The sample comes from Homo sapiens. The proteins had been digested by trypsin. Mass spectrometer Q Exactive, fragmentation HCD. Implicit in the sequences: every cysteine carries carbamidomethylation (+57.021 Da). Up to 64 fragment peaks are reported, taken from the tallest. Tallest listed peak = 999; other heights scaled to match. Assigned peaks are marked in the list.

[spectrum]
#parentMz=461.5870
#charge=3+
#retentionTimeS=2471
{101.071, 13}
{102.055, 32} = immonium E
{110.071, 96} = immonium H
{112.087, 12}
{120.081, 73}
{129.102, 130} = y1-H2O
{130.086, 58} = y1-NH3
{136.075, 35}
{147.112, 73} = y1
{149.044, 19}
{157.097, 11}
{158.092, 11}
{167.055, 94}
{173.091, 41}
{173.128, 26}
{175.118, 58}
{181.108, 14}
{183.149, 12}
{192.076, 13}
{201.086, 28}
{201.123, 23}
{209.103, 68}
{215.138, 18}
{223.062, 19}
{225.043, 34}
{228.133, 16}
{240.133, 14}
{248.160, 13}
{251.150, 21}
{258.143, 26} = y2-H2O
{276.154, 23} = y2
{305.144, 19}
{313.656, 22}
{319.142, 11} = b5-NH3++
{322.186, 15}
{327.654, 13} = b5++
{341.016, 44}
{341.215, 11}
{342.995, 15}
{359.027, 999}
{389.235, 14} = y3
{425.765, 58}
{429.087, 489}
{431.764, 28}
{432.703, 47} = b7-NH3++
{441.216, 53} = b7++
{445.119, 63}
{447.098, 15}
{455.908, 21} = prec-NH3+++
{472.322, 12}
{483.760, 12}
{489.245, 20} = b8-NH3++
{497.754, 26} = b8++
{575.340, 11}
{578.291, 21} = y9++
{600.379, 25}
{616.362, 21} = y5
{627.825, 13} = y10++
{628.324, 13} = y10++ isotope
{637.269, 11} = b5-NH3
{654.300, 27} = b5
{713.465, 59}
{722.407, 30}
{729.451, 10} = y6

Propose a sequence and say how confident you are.
1. KVCEHLNLLEK, confident, 99%

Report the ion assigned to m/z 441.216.
The signal at m/z 441.216 corresponds to b7++, namely the first 7 residues (KVCEHLN), charge 2+.

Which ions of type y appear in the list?
y1, y2, y3, y5, y6, y9 and y10.